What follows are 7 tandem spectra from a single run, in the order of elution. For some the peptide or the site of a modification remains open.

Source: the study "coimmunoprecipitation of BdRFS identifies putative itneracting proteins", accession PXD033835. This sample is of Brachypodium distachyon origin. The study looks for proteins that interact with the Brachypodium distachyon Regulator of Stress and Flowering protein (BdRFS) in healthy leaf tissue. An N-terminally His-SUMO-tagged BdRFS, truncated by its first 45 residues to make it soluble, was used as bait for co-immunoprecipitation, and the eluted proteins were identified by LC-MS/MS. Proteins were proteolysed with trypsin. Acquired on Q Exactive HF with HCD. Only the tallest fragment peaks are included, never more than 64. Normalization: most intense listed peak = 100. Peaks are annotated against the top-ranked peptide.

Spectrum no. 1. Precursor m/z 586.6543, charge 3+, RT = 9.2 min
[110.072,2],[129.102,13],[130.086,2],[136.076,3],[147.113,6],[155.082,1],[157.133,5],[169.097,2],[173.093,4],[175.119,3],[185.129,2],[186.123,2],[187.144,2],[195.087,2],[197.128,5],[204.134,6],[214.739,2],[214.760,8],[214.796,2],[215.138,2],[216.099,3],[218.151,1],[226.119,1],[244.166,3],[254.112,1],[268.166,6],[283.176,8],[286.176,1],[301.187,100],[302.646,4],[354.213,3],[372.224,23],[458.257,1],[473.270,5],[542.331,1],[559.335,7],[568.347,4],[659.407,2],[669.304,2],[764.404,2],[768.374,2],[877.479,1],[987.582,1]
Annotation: 175.119 y1 +R | 669.304 y6 | 768.374 y7 +V | 185.129 b2 +LA | 764.404 b9 | 157.133 a2 | 110.072 Imm-H
Proposed peptides:
  LAVHSGAAGIIVS(fo)NHGAR: very low

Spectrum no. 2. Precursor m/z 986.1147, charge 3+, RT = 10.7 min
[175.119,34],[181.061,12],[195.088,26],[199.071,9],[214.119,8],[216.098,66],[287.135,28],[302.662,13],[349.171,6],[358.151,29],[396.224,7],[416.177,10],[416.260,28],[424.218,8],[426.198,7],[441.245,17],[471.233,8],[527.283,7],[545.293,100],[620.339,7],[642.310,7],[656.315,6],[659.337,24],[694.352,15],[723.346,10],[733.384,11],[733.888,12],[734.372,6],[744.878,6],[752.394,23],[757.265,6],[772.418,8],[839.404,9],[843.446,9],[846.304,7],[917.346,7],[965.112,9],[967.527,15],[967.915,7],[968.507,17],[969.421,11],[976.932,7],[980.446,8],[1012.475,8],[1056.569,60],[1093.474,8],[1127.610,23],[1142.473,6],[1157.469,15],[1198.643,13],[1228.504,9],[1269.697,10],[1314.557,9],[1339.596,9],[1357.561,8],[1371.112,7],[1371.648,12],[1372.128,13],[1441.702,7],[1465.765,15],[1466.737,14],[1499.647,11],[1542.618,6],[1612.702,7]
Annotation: 175.119 y1 +R | 1157.469 y9 | 1228.504 y10 +A | 1357.561 y11 +T(fo) | 1542.618 y13 +NA | 1371.112 y24++ | 216.098 b2 +SQ | 287.135 b3 +A | 416.177 b4 +E | 1093.474 y9-CH4SO | 969.421 y16-H2O++ | 199.071 b2-NH3 | 642.310 b12-H2O++ | 980.446 precursor-NH3+++ | 358.151 GHY internal | 471.233 GHYL internal
Proposed peptides:
  SQAETGEIKGHYLNAT(fo)AGTC(cam)EEM(ox)MKR: very low
  SQAETGEIKGHYLNAT(fo)AGTC(cam)EEMM(ox)KR: very low

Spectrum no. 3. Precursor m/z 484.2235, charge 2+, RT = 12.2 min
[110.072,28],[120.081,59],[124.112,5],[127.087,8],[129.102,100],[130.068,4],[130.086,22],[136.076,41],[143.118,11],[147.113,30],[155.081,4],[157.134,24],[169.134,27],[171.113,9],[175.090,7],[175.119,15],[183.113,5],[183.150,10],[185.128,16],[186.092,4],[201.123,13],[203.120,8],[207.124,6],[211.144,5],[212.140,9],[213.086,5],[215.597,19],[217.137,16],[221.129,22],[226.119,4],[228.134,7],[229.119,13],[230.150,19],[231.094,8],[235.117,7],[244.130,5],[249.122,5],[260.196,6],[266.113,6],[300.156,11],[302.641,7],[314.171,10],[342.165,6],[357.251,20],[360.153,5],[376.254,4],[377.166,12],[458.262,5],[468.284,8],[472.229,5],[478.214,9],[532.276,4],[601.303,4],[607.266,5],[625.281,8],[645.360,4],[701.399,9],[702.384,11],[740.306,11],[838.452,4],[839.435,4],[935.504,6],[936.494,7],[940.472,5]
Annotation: 377.166 y3 +KDD | 478.214 y4 +T | 625.281 y5 +F | 740.306 y6 +D | 228.134 b3 +GGL | 231.094 y4-NH3++ | 607.266 y5-H2O | 120.081 Imm-F
Proposed peptides:
  GGLDFTKDD: moderate

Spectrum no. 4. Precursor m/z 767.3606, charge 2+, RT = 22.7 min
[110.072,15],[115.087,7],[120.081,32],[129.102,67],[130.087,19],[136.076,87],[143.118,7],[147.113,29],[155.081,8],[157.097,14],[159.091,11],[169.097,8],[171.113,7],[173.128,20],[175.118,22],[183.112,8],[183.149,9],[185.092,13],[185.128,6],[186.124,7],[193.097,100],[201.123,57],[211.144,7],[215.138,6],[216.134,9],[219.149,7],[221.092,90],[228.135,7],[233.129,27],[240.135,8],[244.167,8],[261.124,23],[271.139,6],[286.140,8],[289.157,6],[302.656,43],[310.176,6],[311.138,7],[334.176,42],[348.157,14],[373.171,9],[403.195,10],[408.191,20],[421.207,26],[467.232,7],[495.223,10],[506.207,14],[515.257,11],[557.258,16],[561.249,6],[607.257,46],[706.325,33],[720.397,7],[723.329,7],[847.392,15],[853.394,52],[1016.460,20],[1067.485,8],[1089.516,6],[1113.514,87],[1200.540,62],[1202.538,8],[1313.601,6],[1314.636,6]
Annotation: 147.113 y1 +K | 506.207 y4 +DS(fo)E | 607.257 y5 +T | 706.325 y6 +V | 853.394 y7 +F | 1016.460 y8 +Y | 1113.514 y9 +P | 557.258 y9++ | 1200.540 y10 +S | 221.092 b2 +GY | 334.176 b3 +I | 421.207 b4 +S | 129.102 y1-H2O | 130.087 y1-NH3 | 373.171 y3-H2O | 403.195 b4-H2O | 193.097 a2 | 157.097 SP-CO internal | 173.128 IS-CO internal | 183.112 IS-H2O internal | 185.092 SP internal | 201.123 IS internal | 233.129 PY-CO internal | 261.124 PY internal | 311.138 YF internal | 348.157 SPY internal | 408.191 PYF internal | 495.223 SPYF internal | 120.081 Imm-F | 136.076 Imm-Y
Proposed peptides:
  GYISPYFVTDS(fo)EK: moderate

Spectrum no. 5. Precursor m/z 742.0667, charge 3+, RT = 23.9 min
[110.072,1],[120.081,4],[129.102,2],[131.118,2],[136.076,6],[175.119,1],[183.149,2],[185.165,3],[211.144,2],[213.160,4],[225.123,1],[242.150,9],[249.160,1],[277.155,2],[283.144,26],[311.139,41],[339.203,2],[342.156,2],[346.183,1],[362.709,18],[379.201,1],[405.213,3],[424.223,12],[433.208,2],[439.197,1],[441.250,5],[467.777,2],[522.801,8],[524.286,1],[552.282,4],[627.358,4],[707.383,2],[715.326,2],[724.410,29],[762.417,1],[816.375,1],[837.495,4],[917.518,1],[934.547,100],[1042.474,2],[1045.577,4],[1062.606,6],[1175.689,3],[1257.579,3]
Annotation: 715.326 y7 | 816.375 y8 +T | 1257.579 y12 | 213.160 b2 +VL | 129.102 y1-H2O | 185.165 a2
Proposed peptides:
  VLLEGTLLKPNMVTPGS(fo)DSPK: very low
  VLLEGTLLKPNMVTPGSDS(fo)PK: very low
  VLLEGTLLKPNMVTPGSDSPK(fo): very low

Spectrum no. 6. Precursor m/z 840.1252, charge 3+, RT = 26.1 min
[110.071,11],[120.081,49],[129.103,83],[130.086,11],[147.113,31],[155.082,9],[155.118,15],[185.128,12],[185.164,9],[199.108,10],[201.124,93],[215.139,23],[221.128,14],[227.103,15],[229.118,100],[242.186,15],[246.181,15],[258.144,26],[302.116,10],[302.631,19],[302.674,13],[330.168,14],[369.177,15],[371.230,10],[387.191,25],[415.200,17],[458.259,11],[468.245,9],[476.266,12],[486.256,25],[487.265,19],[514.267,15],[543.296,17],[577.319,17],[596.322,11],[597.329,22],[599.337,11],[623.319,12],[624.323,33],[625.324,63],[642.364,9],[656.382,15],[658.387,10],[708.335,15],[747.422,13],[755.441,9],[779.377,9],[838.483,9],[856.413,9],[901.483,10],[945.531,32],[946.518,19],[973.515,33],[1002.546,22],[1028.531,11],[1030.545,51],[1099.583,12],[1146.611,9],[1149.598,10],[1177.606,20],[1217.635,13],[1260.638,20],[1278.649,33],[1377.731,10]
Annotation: 147.113 y1 +K | 246.181 y2 +V | 476.266 y4 +TE | 577.319 y5 +T | 747.422 y7 +GL | 973.515 y9 +PT(fo) | 487.265 y9++ | 1030.545 y10 +G | 1177.606 y11 +F | 1278.649 y12 +T | 1377.731 y13 +V | 229.118 b2 +VE | 330.168 b3 +T | 387.191 b4 +G | 486.256 b5 +V | 599.337 b6 +I | 1028.531 b10 | 129.103 y1-H2O | 130.086 y1-NH3 | 458.259 y4-H2O | 1260.638 y12-H2O | 369.177 b4-H2O | 468.245 b5-H2O | 201.124 a2 | 155.082 PG internal | 199.108 PT(fo)-CO internal | 215.139 LT internal | 227.103 PT(fo) internal | 242.186 IK internal | 258.144 TGV internal | 302.116 PGM(ox) internal | 371.230 TGVI internal | 415.200 PGM(ox)I internal | 514.267 PGM(ox)IV internal | 120.081 Imm-F
Proposed peptides:
  VETGVIKPGM(ox)IVTFGPT(fo)GLTTEVK: high
Molecular formula: C113H188N26O36S
Error: +5.5 ppm
Bond coverage: 16 of 23
Taxon: Brachypodium distachyon

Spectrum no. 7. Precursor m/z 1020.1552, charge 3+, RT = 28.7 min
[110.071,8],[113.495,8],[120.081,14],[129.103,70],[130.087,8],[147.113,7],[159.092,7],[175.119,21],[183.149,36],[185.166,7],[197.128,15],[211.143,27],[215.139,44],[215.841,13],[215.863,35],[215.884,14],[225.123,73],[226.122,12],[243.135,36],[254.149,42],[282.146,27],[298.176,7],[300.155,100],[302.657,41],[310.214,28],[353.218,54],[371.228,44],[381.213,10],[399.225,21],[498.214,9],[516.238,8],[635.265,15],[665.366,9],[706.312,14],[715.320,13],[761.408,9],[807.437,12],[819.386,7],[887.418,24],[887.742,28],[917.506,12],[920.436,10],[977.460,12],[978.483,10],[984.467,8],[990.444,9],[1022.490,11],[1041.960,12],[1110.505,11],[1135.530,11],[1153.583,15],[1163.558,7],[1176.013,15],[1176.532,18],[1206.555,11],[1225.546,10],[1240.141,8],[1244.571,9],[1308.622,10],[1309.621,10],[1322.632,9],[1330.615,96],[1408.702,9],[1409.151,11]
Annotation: 175.119 y1 +R | 498.214 y3 +YC(cam) | 635.265 y4 +H | 706.312 y5 +A | 819.386 y6 +L | 920.436 y7 +T | 1135.530 y9 +NT | 1206.555 y10 +A | 1041.960 y18++ | 1110.505 y19++ +H | 1176.013 y20++ +M | 1225.546 y21++ +V | 1330.615 y23++ +PI | 243.135 b2 +EL | 300.155 b3 +G | 399.225 b4 +V | 225.123 b2-H2O | 282.146 b3-H2O | 381.213 b4-H2O | 215.139 a2 | 371.228 a4 | 183.149 PI-CO internal | 197.128 VP internal | 211.143 PI internal | 254.149 GVP internal | 310.214 VPI internal | 715.320 PIVMHD(na) internal | 110.071 Imm-H | 120.081 Imm-F
Proposed peptides:
  ELGVPIVMHDYLTGGFTANTTLAHYC(cam)R plus a sodium ion in place of a proton (+21.982 Da), site not determined: high